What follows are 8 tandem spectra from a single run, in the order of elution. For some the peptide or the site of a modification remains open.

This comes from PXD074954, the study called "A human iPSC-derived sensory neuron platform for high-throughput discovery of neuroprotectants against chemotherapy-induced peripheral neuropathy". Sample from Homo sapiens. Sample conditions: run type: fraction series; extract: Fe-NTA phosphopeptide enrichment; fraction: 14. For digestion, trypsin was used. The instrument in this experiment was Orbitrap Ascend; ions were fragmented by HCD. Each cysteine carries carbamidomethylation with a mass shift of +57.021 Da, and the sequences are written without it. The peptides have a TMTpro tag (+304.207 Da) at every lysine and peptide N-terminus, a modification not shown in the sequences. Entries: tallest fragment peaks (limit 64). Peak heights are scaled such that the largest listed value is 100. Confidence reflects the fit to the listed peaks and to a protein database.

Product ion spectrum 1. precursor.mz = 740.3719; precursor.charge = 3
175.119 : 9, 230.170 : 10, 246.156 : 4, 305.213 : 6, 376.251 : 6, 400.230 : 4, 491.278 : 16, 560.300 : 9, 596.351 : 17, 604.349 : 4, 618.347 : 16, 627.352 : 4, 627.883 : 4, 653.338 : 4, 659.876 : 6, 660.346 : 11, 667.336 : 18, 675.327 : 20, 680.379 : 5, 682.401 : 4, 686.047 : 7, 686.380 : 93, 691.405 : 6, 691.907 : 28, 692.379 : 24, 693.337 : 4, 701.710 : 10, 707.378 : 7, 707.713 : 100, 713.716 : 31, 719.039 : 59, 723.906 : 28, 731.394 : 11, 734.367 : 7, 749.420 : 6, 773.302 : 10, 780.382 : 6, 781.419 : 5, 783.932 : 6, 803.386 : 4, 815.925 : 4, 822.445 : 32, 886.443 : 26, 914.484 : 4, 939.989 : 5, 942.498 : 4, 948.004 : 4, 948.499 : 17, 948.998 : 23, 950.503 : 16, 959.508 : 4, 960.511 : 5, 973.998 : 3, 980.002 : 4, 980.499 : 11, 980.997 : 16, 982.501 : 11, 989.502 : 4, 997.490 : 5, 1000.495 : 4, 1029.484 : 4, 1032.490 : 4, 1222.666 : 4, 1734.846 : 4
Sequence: ADS[Phospho]DGAKPEPVAM[Oxidation]AR
Match probability: 99%
Calculated mass: 2218.0950 Da
Share of listed intensity explained: 55%
Peak identities: 175.119 (y1); 246.156 (y2); 305.213 (whole tag); 376.251 (b1); 400.230 (y4-CH4SO); 491.278 (b2); 560.300 (b3-H3PO4); 596.351 (y6-CH4SO); 618.347 (b7-H3PO4²⁺); 659.876 (y9²⁺); 660.346 (y6); 667.336 (b7²⁺); 675.327 (b4-H3PO4); 691.907 (y11-CH4SO²⁺); 707.713 (p-H3PO4³⁺); 719.039 (p-CH4SO³⁺); 723.906 (y11²⁺); 731.394 (b9-H3PO4²⁺); 734.367 (p-H2O³⁺); 749.420 (y12-CH4SO²⁺); 773.302 (b4); 780.382 (b9²⁺); 781.419 (y12²⁺); 803.386 (b6-H3PO4); 815.925 (y13-H3PO4²⁺); 822.445 (y8-CH4SO); 886.443 (y8)

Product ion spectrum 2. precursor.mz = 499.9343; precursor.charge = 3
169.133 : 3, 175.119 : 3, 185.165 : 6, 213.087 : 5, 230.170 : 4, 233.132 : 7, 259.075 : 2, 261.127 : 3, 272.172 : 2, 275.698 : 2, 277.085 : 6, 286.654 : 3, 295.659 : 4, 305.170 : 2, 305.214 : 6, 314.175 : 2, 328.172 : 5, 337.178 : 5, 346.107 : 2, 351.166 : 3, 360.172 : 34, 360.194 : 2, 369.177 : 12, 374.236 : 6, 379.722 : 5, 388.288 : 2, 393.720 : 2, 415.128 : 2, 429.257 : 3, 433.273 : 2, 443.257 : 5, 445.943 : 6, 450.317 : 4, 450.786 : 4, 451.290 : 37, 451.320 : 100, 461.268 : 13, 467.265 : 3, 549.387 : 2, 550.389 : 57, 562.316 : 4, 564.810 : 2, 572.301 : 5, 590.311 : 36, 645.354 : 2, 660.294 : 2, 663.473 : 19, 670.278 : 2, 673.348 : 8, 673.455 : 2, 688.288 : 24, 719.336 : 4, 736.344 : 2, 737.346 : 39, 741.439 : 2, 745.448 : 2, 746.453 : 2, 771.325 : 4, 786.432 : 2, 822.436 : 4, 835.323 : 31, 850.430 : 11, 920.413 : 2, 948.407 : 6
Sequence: S[Phospho]SEM[Oxidation]LVK
Match probability: 70%
Competing matches: SS[Phospho]EM[Oxidation]LVK (30%)
Same sequence; the site is what is uncertain.
Peak identities (best match): 233.132 (M[Oxidation]L-CO internal); 259.075 (EM[Oxidation]-H2O internal); 261.127 (M[Oxidation]L internal); 275.698 (y2²⁺); 277.085 (EM[Oxidation] internal); 305.214 (whole tag); 360.194 (M[Oxidation]LV internal); 451.320 (y1); 461.268 (b2-H3PO4); 550.389 (y2); 590.311 (b3-H3PO4); 660.294 (a3); 663.473 (y3); 670.278 (b3-H2O); 688.288 (b3); 737.346 (b4-H3PO4); 771.325 (b4-CH4SO); 835.323 (b4); 850.430 (b5-H3PO4); 920.413 (a5); 948.407 (b5)

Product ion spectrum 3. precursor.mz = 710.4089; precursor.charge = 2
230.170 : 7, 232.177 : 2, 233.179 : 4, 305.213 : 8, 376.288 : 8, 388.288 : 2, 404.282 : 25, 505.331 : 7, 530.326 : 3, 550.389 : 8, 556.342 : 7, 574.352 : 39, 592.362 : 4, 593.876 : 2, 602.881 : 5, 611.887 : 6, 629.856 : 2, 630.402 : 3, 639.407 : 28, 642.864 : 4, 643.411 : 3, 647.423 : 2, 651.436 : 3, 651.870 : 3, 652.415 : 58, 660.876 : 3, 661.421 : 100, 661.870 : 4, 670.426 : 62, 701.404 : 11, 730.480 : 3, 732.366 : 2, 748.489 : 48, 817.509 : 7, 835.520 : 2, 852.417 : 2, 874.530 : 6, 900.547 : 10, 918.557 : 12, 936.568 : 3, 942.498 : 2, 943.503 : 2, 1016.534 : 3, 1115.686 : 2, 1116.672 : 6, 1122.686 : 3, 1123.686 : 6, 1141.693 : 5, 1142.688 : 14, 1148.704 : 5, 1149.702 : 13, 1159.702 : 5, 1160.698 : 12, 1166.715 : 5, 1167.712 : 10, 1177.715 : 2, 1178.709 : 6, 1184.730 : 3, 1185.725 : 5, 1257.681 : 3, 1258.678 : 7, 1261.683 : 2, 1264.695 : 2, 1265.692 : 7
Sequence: VTS[Phospho]PTKV
Match probability: 98%
Calculated mass: 1418.8031 Da
Share of listed intensity explained: 46%
Peak identities: 305.213 (whole tag); 376.288 (a1); 404.282 (b1); 505.331 (b2); 550.389 (y2); 574.352 (b3-H3PO4); 602.881 (b6-H3PO4²⁺); 642.864 (b6-H2O²⁺); 651.436 (y3); 651.870 (b6²⁺); 661.421 (p-H3PO4²⁺); 701.404 (p-H2O²⁺); 730.480 (y4-H2O); 748.489 (y4); 817.509 (y5-H3PO4); 852.417 (b5-H2O); 918.557 (y6-H3PO4); 1016.534 (y6)

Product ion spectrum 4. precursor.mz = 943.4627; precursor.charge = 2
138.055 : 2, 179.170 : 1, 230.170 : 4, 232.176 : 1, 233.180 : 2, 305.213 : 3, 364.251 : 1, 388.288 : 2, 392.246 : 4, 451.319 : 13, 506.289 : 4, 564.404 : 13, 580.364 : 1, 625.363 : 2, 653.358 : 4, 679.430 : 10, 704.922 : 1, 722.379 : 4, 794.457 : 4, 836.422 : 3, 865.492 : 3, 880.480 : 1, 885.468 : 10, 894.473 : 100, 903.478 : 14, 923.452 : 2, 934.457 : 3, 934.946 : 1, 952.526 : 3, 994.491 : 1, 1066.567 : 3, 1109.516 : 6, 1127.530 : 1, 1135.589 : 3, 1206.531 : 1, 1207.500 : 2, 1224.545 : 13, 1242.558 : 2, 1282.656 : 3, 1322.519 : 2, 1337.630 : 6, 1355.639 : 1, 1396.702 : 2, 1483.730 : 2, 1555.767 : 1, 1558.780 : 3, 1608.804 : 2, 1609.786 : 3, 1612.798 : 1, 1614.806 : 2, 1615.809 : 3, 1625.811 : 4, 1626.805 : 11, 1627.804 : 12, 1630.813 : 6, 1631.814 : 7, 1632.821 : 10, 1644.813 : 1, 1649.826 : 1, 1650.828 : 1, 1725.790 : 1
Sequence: SNFS[Phospho]NSADDIK
Match probability: 99%
Calculated mass: 1884.9116 Da
Share of listed intensity explained: 65%
Peak identities: 305.213 (whole tag); 364.251 (a1); 392.246 (b1); 451.319 (y1); 506.289 (b2); 564.404 (y2); 625.363 (a3); 653.358 (b3); 679.430 (y3); 722.379 (b4-H3PO4); 794.457 (y4); 836.422 (b5-H3PO4); 865.492 (y5); 894.473 (p-H3PO4²⁺); 923.452 (b6-H3PO4); 934.457 (p-H2O²⁺); 934.946 (p-NH3²⁺); 952.526 (y6); 994.491 (b7-H3PO4); 1066.567 (y7); 1109.516 (b8-H3PO4); 1135.589 (y8-H3PO4); 1207.500 (b8); 1224.545 (b9-H3PO4); 1282.656 (y9-H3PO4); 1322.519 (b9); 1337.630 (b10-H3PO4); 1396.702 (y10-H3PO4)

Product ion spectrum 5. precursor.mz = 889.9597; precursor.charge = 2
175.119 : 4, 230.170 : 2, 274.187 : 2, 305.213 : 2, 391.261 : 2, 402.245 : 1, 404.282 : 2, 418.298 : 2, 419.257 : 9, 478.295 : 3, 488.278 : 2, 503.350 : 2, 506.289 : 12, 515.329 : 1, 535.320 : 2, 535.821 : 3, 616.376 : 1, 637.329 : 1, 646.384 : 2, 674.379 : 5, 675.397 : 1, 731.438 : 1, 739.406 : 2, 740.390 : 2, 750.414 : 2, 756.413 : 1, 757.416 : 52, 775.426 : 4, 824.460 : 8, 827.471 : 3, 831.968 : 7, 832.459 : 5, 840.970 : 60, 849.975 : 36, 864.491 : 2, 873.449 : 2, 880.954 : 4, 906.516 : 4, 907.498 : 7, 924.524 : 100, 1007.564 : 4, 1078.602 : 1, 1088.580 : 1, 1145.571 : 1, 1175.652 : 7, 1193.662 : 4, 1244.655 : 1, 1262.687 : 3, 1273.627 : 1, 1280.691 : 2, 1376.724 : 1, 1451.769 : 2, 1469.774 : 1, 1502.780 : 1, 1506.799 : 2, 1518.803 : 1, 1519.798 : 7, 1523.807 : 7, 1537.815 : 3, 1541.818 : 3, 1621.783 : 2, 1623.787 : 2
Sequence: NSPAT[Phospho]PPNTLNLR
Match probability: 99%
Calculated mass: 1777.9049 Da
Share of listed intensity explained: 69%
Peak identities: 175.119 (y1); 305.213 (whole tag); 391.261 (a1); 402.245 (y3); 419.257 (b1); 478.295 (a2); 488.278 (b2-H2O); 506.289 (b2); 515.329 (y4); 616.376 (y5); 637.329 (PPNTLN internal); 646.384 (a4); 674.379 (b4); 757.416 (b5-H3PO4); 827.471 (y7); 840.970 (p-H3PO4²⁺); 880.954 (p-H2O²⁺); 906.516 (y8-H2O); 907.498 (y8-NH3); 924.524 (y8); 1007.564 (y9-H3PO4); 1078.602 (y10-H3PO4); 1175.652 (y11-H3PO4); 1262.687 (y12-H3PO4); 1273.627 (y11)

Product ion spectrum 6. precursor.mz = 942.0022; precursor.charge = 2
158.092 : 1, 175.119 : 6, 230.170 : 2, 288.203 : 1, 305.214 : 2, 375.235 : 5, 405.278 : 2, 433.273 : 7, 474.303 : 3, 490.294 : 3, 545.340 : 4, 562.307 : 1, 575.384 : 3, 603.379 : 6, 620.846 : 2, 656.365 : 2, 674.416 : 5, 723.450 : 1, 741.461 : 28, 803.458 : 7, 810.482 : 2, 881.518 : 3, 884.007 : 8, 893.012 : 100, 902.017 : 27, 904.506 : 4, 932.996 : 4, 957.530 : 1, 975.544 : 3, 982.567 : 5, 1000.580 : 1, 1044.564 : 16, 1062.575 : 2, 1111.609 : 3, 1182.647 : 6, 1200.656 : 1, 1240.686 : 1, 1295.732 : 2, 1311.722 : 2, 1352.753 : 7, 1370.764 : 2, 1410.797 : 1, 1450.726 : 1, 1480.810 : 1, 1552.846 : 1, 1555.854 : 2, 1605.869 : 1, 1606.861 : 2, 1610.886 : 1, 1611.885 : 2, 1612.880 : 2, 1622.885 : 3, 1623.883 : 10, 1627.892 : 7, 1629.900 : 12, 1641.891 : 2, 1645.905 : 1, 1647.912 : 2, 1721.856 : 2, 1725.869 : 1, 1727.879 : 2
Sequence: QGLAETAS[Phospho]PVAVSLR
Match probability: 99%
Calculated mass: 1881.9886 Da
Share of listed intensity explained: 70%
Peak identities: 158.092 (y1-NH3); 175.119 (y1); 288.203 (y2); 305.214 (whole tag); 375.235 (y3); 405.278 (a1); 433.273 (b1); 474.303 (y4); 490.294 (b2); 545.340 (y5); 575.384 (a3); 603.379 (b3); 674.416 (b4); 723.450 (y7-H2O); 741.461 (y7); 803.458 (b5); 810.482 (y8-H3PO4); 881.518 (y9-H3PO4); 893.012 (p-H3PO4²⁺); 904.506 (b6); 932.996 (p-H2O²⁺); 957.530 (b7-H2O); 975.544 (b7); 982.567 (y10-H3PO4); 1044.564 (b8-H3PO4); 1111.609 (y11-H3PO4); 1182.647 (y12-H3PO4); 1240.686 (b10-H3PO4); 1295.732 (y13-H3PO4); 1311.722 (b11-H3PO4); 1352.753 (y14-H3PO4); 1410.797 (b12-H3PO4); 1450.726 (y14)

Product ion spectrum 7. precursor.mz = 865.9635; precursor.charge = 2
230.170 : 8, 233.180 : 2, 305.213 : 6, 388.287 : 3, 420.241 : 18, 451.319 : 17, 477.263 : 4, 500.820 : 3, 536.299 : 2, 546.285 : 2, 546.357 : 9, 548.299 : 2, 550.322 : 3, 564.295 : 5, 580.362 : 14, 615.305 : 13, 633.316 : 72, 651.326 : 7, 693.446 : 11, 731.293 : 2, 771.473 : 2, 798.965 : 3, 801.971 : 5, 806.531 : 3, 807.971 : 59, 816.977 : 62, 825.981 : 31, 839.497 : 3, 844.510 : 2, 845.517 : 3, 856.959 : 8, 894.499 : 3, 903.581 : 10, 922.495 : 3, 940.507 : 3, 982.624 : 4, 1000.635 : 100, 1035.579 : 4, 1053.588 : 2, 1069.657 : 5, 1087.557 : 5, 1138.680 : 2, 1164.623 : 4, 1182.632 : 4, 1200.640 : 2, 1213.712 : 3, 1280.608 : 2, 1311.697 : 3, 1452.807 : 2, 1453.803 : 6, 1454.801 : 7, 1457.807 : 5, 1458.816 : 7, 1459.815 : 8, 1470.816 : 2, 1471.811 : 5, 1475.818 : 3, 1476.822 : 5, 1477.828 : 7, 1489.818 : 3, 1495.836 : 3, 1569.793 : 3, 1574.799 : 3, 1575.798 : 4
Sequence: DGSS[Phospho]PPLLEK
Match probability: 99%
Calculated mass: 1729.9149 Da
Share of listed intensity explained: 60%
Peak identities: 305.213 (whole tag); 420.241 (b1); 451.319 (y1); 477.263 (b2); 500.820 (y6²⁺); 536.299 (a3); 546.285 (b3-H2O); 550.322 (PPLLE internal); 564.295 (b3); 580.362 (y2); 633.316 (b4-H3PO4); 693.446 (y3); 731.293 (b4); 806.531 (y4); 816.977 (p-H3PO4²⁺); 856.959 (p-H2O²⁺); 903.581 (y5); 940.507 (b7-H3PO4); 982.624 (y6-H2O); 1000.635 (y6); 1053.588 (b8-H3PO4); 1069.657 (y7-H3PO4); 1182.632 (b9-H3PO4); 1213.712 (y9-H3PO4); 1280.608 (b9); 1311.697 (y9)

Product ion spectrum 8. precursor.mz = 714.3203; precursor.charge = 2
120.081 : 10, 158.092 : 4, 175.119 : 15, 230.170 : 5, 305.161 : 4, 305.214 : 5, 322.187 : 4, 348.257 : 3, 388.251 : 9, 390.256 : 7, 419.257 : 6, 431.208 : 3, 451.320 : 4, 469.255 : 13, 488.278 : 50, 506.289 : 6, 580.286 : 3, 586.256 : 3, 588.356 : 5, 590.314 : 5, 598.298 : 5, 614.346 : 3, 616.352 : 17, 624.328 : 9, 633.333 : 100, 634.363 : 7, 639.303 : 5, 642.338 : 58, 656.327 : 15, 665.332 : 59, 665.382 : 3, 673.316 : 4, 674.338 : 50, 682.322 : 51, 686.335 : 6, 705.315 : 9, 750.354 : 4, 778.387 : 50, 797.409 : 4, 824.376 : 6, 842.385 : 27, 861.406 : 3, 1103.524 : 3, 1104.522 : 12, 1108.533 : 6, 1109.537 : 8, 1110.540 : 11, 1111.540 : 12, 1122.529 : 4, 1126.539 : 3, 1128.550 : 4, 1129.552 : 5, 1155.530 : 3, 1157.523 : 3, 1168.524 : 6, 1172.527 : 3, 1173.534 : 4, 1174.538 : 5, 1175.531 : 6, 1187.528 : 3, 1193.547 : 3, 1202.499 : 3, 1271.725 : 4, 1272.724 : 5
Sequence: NS[Phospho]PM[Oxidation]EFFR
Match probability: 99%
Calculated mass: 1426.6277 Da
Share of listed intensity explained: 42%
Peak identities: 120.081 (Imm-F); 158.092 (y1-NH3); 175.119 (y1); 305.161 (y2-NH3); 305.214 (whole tag); 322.187 (y2); 419.257 (b1); 469.255 (y3); 488.278 (b2-H3PO4); 580.286 (y4-H2O); 586.256 (b2); 598.298 (y4); 665.332 (p-H3PO4²⁺); 682.322 (p-CH4SO²⁺); 705.315 (p-H2O²⁺); 778.387 (y6-CH4SO); 824.376 (y6-H2O); 842.385 (y6); 861.406 (b5-H3PO4)